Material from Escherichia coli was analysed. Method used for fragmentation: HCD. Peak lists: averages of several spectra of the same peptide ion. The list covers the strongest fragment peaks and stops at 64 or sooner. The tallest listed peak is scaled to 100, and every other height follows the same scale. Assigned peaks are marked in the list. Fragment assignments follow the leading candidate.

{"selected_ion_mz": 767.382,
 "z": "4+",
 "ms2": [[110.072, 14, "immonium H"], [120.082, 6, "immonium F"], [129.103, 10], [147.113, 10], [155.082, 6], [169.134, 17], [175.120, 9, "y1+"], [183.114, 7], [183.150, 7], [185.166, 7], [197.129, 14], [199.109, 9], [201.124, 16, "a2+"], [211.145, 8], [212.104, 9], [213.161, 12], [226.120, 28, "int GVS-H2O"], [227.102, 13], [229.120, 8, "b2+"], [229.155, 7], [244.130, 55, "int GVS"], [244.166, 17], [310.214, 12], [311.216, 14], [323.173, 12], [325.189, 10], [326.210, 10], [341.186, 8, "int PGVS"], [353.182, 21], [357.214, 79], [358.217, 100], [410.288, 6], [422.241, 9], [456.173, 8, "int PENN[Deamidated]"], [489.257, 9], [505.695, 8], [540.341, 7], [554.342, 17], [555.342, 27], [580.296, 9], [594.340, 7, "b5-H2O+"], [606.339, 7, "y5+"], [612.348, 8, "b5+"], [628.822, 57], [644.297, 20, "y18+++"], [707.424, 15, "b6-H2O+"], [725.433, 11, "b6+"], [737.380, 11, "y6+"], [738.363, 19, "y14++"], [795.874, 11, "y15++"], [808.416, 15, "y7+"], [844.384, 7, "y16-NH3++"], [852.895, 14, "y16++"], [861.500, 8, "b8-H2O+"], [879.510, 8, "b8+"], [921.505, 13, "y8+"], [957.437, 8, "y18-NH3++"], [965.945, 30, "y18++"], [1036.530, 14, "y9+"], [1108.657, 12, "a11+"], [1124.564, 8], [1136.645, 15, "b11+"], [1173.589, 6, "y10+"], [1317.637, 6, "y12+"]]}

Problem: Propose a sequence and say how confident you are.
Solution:
* EVLNRIPGVSAPENN[Deamidated]GTGSHDLAMNFGIR (confidence 0.95)

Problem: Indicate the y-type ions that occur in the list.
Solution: y1, y5, y6, y7, y8, y9, y10, y12, y14, y15, y16 and y18.